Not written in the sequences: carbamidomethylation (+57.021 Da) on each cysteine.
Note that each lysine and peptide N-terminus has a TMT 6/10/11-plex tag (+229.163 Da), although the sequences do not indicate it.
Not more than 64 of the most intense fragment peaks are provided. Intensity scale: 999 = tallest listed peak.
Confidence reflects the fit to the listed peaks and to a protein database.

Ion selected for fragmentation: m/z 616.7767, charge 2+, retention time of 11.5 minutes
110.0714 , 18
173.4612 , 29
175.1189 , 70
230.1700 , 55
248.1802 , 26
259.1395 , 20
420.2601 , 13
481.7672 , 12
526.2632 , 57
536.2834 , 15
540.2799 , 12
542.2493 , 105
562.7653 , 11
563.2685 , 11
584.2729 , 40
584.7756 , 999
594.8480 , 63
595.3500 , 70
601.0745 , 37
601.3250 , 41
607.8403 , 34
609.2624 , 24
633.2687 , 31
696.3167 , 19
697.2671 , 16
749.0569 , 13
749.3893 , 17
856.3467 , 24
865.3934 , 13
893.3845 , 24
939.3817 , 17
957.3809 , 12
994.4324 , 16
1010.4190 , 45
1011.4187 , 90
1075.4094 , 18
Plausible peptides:
1. M[Oxidation]CCPYTR (90%)
Mods: oxidation on M1; Bonds covered: 5 of 6; From protein: F-box only protein 4 (FBXO4, Q9UKT5); Position in protein: 145-151; Taxon: Homo sapiens; Measured neutral mass: 1231.539 Da; Order not fixed by the main ion series: P4-Y5
What each peak is: 175.1189 (y(1)) | 230.1700 (intact tag) | 259.1395 (y(2)-NH3) | 536.2834 (y(4)) | 584.7756 (p-CH4SO²⁺) | 633.2687 (b(3)-CH4SO) | 696.3167 (y(5)) | 697.2671 (b(3)) | 856.3467 (y(6)) | 893.3845 (b(5)-CH4SO) | 939.3817 (b(5)-H2O) | 957.3809 (b(5)) | 994.4324 (b(6)-CH4SO)

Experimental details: Organism(s): Homo sapiens. Sample details: material: sperm from semen; clinical group: normal. Proteins were proteolysed with trypsin. Spectra were acquired by HCD fragmentation; the instrument was Orbitrap Fusion.